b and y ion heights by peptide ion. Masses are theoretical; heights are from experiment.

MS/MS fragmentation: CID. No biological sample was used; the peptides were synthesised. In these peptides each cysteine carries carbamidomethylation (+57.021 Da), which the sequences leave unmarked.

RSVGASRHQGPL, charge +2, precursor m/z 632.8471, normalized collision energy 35
1108.586	920 <y(11)>
1021.554	447 <y(10)>
922.485	421 <y(9)>
865.464	53 <y(8)>
851.459	131 <b(8)>
794.427	158 <y(7)>
714.401	631 <b(7)>
707.395	79 <y(6)>
567.300	500 <b(11)++>
558.299	421 <b(6)>
554.797	500 <y(11)++>
551.294	999 <y(5)>
518.773	579 <b(10)++>
511.281	158 <y(10)++>
490.263	579 <b(9)++>
471.267	131 <b(5)>
461.746	158 <y(9)++>
426.233	579 <b(8)++>
414.235	263 <y(4)>
400.230	53 <b(4)>
343.209	79 <b(3)>
286.176	184 <y(3)>
244.140	105 <b(2)>
229.155	342 <y(2)>

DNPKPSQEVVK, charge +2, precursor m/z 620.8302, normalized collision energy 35
1094.548	60 <b(10)>
1011.583	60 <y(9)>
995.479	70 <b(9)>
914.531	30 <y(8)>
896.411	50 <b(8)>
786.436	999 <y(7)>
767.368	20 <b(7)>
689.383	20 <y(6)>
563.317	440 <y(10)++>
506.295	480 <y(9)++>
498.243	20 <b(9)++>
457.769	40 <y(8)++>
455.225	10 <b(4)>
448.709	20 <b(8)++>
345.250	20 <y(3)>
327.130	10 <b(3)>
246.181	30 <y(2)>
230.077	40 <b(2)>

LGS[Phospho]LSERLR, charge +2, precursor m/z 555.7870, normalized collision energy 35
936.455	170 <b(8)>
823.371	90 <b(7)>
773.463	90 <y(6)>
667.270	30 <b(6)>
660.379	130 <y(5)>
573.347	90 <y(4)>
538.227	350 <b(5)>
499.245	150 <y(8)++>
470.734	619 <y(7)++>
451.195	10 <b(4)>
444.304	370 <y(3)>
412.189	20 <b(7)++>
387.235	999 <y(6)++>
338.111	40 <b(3)>
330.693	240 <y(5)++>
288.203	60 <y(2)>
175.119	90 <y(1)>

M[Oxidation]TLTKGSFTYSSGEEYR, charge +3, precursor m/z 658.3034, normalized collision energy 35
1146.550	59 <b(10)>
1091.464	59 <y(9)>
990.416	274 <y(8)>
983.487	176 <b(9)>
913.434	118 <y(16)++>
899.896	78 <b(16)++>
882.439	137 <b(8)>
862.910	333 <y(15)++>
827.353	999 <y(7)>
818.364	137 <b(15)++>
806.368	235 <y(14)++>
755.844	98 <y(13)++>
753.843	78 <b(14)++>
740.321	783 <y(6)>
735.371	78 <b(7)>
691.797	20 <y(12)++>
689.321	39 <b(13)++>
653.289	509 <y(5)>
648.339	157 <b(6)>
619.770	98 <y(10)++>
617.295	274 <b(11)++>
596.267	255 <y(4)>
591.317	78 <b(5)>
573.779	274 <b(10)++>
546.236	118 <y(9)++>
495.712	215 <y(8)++>
492.247	157 <b(9)++>
467.225	215 <y(3)>
463.222	78 <b(4)>
441.723	39 <b(8)++>
414.180	137 <y(7)++>
370.664	20 <y(6)++>
362.174	78 <b(3)>
338.182	255 <y(2)>
249.090	98 <b(2)>

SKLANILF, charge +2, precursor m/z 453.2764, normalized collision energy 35
740.466	999 <b(7)>
690.419	150 <y(6)>
627.382	270 <b(6)>
577.334	619 <y(5)>
514.298	150 <b(5)>
506.297	180 <y(4)>
400.255	200 <b(4)>
392.254	140 <y(3)>
370.737	579 <b(7)++>
329.218	30 <b(3)>
314.195	60 <b(6)++>
279.170	160 <y(2)>
257.653	10 <b(5)++>
216.134	120 <b(2)>
200.631	10 <b(4)++>
166.086	579 <y(1)>